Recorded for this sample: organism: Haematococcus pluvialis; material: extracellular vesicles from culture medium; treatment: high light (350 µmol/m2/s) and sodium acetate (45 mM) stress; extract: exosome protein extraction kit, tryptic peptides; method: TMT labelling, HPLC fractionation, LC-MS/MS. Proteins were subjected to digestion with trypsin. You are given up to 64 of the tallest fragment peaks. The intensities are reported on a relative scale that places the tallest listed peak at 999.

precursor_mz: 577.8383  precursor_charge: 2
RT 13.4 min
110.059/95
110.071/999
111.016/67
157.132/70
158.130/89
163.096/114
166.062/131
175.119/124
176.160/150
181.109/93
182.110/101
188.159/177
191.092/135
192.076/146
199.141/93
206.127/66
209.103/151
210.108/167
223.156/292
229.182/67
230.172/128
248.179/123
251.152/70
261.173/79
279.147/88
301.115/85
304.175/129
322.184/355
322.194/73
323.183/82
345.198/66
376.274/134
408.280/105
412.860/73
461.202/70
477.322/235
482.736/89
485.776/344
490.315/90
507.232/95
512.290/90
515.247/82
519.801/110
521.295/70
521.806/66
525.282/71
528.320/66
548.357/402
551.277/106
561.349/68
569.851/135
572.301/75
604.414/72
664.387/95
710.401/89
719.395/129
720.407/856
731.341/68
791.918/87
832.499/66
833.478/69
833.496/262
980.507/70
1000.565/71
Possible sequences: {"IAHLGDATK[TMT6plex]": "99%"}
PTMs: a TMT 6/10/11-plex tag on K9
Monoisotopic mass: 1153.6658 Da
Precursor mass error: -3.3 ppm
Share of listed intensity explained: 46%
Neutral mass: 1153.662 Da
Order taken from the database: G5-D6
Peak labels: 110.071 Imm-H, 720.407 y5, 548.357 y3, 322.184 b3, 485.776 y7^2, 833.496 y6, 477.322 y2, 209.103 internal AH, 376.274 y1, 304.175 b3-H2O, 181.109 internal AH-CO, 512.290 y8-H2O^2, 157.132 a2, 521.295 y8^2